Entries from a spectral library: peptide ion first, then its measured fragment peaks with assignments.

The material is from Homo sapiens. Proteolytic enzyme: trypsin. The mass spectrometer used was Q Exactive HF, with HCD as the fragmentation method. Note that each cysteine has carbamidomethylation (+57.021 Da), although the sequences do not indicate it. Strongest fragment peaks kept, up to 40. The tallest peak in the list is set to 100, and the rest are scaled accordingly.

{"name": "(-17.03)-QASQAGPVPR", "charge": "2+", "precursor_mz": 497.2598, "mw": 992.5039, "mass": [101.071, 102.055, 105.066, 110.072, 120.081, 127.050, 129.066, 129.102, 133.043, 136.076, 147.113, 155.045, 155.082, 172.072, 175.119, 183.077, 198.087, 216.098, 219.149, 255.145, 269.124, 270.107, 272.172, 274.188, 287.135, 353.702, 380.156, 398.166, 468.293, 469.203, 494.293, 524.330, 525.314, 596.352, 597.293, 609.838, 638.374, 707.384, 737.445, 850.528], "intensity": [18, 14, 10, 28, 31, 15, 12, 15, 8, 12, 10, 10, 10, 13, 29, 9, 20, 30, 8, 15, 15, 14, 67, 7, 17, 8, 20, 26, 35, 17, 8, 8, 100, 66, 9, 9, 14, 11, 25, 16], "annotation": ["immonium Q", "", "", "", "", "", "internal AG", "", "", "", "", "", "a2", "", "y1", "b2", "internal SQ-H2O", "internal SQ", "", "y2-NH3", "internal ASQ-H2O", "b3", "y2", "", "internal ASQ", "", "b4-H2O", "b4", "y4", "b5", "", "", "y5", "y6", "", "", "", "y7-NH3", "", ""]}
Estimated probability: 99%